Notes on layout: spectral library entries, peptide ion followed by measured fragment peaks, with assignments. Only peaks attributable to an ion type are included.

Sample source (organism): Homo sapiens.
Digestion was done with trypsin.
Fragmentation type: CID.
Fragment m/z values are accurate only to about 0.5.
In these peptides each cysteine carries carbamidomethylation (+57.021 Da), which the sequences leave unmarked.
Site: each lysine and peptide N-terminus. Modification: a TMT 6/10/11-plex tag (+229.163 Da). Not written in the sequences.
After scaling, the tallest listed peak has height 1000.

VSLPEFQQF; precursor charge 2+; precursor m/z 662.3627
[276.15, 170] <y2-H2O>
[294.17, 178] <y2>
[388.18, 32] <a2>
[416.27, 56] <b2>
[422.18, 86] <y3>
[511.33, 33] <b3-H2O>
[529.36, 1000] <b3>
[530.41, 136] <b3+i>
[552.15, 43] <y4-NH3>
[569.16, 125] <y4>
[653.49, 388] <p-H2O^2>
[698.32, 38] <y5>
[737.36, 30] <b5-H2O>
[755.37, 471] <b5>
[756.41, 113] <b5+i>
[778.26, 116] <y6-NH3>
[779.24, 35] <y6-NH3+i>
[795.27, 602] <y6>
[902.44, 420] <b6>
[903.53, 174] <b6+i>
[995.40, 61] <y8>
[996.54, 39] <y8+i>
[1030.62, 477] <b7>
[1031.63, 148] <b7+i>
Match probability: 0.99

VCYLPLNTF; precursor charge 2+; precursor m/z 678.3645
[267.20, 23] <y2>
[573.17, 39] <y5-H2O>
[591.30, 318] <y5>
[592.27, 67] <y5+i>
[652.30, 21] <b3>
[669.56, 1000] <p-H2O^2>
[765.36, 380] <b4>
[766.43, 84] <b4+i>
[975.54, 57] <b6>
[976.62, 20] <b6+i>
[1089.62, 53] <b7>
[1090.66, 13] <b7+i>
Match probability: 0.99

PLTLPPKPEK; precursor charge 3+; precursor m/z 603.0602
[376.40, 193] <y1 or b5^2>
[412.36, 33] <a2>
[440.28, 61] <b2>
[441.26, 13] <b2+i>
[523.34, 35] <b3-H2O>
[528.90, 45] <y5^2>
[541.41, 163] <b3>
[542.53, 25] <b3+i>
[577.51, 1000] <y6^2>
[584.38, 42] <y3-H2O>
[594.42, 90] <b7-H2O^2>
[634.00, 90] <y7^2>
[636.37, 111] <b4-H2O>
[637.43, 24] <b4-H2O+i>
[654.36, 266] <b4>
[655.42, 62] <b4+i>
[684.67, 90] <y8^2>
[741.12, 39] <y9^2>
[1056.61, 20] <y5>
[1153.71, 95] <y6>
[1154.77, 40] <y6+i>
Match probability: 0.99

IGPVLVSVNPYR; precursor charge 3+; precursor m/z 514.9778
[400.30, 41] <b2>
[404.95, 433] <b6^2>
[417.90, 203] <y7^2>
[435.24, 277] <y3>
[439.48, 292] <b7-H2O^2>
[448.35, 281] <b7^2>
[488.99, 1000] <b8-H2O^2>
[498.03, 201] <b8^2>
[509.20, 218] <p-H2O^3>
[549.24, 541] <y4>
[550.28, 125] <y4+i>
[596.36, 131] <b4>
[597.31, 40] <b4+i>
[709.40, 318] <b5>
[710.33, 86] <b5+i>
[735.32, 280] <y6>
[736.26, 96] <y6+i>
[808.54, 87] <b6>
[809.53, 32] <b6+i>
[834.36, 44] <y7>
[895.53, 39] <b7>
Match probability: 0.99